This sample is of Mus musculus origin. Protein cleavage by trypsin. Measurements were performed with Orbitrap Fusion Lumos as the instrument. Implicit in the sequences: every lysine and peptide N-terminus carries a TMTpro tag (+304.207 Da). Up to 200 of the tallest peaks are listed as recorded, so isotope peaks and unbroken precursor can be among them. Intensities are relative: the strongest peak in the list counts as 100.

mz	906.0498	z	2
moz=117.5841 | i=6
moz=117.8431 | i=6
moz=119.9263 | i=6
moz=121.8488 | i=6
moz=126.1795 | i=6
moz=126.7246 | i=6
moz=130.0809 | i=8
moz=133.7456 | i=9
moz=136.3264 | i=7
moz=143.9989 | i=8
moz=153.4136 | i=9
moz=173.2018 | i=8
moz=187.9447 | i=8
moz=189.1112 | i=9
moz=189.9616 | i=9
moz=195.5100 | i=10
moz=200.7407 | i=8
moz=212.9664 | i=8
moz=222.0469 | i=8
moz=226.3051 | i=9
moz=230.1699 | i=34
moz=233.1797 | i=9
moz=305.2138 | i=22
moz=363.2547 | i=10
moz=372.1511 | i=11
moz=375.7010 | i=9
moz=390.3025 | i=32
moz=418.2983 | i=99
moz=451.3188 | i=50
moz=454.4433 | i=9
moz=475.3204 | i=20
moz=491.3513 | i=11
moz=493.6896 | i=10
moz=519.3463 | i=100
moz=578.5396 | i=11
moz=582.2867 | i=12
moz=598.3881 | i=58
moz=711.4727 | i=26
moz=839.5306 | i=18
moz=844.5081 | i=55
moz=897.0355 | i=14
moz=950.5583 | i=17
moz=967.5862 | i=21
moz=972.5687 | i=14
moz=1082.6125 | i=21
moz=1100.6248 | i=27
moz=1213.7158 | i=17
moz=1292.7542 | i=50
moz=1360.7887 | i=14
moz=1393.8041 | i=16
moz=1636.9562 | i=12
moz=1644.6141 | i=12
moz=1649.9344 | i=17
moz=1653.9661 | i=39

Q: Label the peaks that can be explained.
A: 451.3188 y(1) | 598.3881 y(2) | 711.4727 y(3) | 839.5306 y(4) | 967.5862 y(5) | 1082.6125 y(6) | 1292.7542 y(8) | 1393.8041 y(9) | 418.2983 b(1) | 519.3463 b(2) | 844.5081 b(5) | 972.5687 b(6) | 1100.6248 b(7) | 1213.7158 b(8) | 1360.7887 b(9) | 950.5583 y(5)-17 | 390.3025 a(1) | 491.3513 a(2) | 897.0355 p-18^2 | 372.1511 int(DQQ) | 582.2867 int(PLDQQ) | 305.2138 whole tag

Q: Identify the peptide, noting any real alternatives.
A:
- LTPLDQQLFK (near certain)

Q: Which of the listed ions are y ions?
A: y1, y2, y3, y4, y5, y6, y8 and y9.

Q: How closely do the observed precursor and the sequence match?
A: With a calculated m/z of 906.0498, the error comes to 0.0 ppm.